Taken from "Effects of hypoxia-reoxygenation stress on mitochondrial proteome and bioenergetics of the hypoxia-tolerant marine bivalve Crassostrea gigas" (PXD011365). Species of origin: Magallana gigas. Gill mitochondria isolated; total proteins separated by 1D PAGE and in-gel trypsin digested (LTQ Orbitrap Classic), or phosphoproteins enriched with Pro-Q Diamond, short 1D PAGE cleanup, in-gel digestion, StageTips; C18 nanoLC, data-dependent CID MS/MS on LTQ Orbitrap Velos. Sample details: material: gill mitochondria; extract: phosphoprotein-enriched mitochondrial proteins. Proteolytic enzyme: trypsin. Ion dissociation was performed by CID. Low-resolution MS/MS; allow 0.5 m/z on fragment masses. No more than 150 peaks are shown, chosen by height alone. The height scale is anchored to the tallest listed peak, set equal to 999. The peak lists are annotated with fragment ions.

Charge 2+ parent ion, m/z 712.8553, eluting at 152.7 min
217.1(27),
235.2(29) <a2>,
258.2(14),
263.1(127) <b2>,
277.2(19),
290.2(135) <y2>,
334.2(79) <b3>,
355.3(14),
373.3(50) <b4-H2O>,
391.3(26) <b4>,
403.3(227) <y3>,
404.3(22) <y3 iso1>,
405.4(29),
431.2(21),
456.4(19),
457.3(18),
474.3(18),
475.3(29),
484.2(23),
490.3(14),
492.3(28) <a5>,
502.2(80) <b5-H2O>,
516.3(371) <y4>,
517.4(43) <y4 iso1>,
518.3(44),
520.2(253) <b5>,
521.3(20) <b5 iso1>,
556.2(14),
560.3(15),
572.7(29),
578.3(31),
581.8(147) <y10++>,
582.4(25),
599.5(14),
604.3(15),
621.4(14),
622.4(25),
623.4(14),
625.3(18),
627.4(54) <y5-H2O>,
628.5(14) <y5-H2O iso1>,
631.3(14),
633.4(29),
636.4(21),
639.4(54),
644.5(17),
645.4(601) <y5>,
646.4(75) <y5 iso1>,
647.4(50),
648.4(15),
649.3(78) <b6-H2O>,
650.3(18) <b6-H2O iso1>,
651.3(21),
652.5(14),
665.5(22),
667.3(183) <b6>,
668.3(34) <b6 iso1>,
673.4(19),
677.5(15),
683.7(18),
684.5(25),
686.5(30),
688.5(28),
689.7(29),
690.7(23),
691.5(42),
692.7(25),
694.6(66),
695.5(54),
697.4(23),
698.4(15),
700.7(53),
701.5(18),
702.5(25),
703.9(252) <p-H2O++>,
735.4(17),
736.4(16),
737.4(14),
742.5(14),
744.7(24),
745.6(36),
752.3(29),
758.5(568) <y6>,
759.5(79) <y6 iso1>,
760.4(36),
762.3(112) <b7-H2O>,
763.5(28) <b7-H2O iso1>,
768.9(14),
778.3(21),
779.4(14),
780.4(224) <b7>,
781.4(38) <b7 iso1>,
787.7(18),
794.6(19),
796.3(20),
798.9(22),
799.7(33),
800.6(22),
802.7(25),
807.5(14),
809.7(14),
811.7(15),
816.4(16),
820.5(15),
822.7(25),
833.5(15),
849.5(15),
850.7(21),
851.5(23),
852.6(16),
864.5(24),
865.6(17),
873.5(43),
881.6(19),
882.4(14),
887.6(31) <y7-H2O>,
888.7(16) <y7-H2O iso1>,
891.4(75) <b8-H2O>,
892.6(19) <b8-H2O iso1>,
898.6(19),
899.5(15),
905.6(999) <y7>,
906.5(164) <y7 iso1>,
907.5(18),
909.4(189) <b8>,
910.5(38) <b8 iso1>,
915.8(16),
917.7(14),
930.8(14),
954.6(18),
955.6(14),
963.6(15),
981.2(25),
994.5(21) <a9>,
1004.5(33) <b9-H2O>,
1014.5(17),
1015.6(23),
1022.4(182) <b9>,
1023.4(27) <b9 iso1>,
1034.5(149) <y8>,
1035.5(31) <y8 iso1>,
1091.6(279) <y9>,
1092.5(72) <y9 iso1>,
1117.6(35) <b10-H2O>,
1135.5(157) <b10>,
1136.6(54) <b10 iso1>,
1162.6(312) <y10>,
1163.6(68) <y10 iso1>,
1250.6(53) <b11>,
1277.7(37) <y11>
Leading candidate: FDAGEFLEILDR
Est. probability: 0.99
Elemental formula: C65H97N15O21
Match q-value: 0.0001
Protein match: medium-chain acyl-CoA ligase (CGI_10011159, K1R6H8)
Protein's organism: Magallana gigas
Measured neutral mass: 1423.696 Da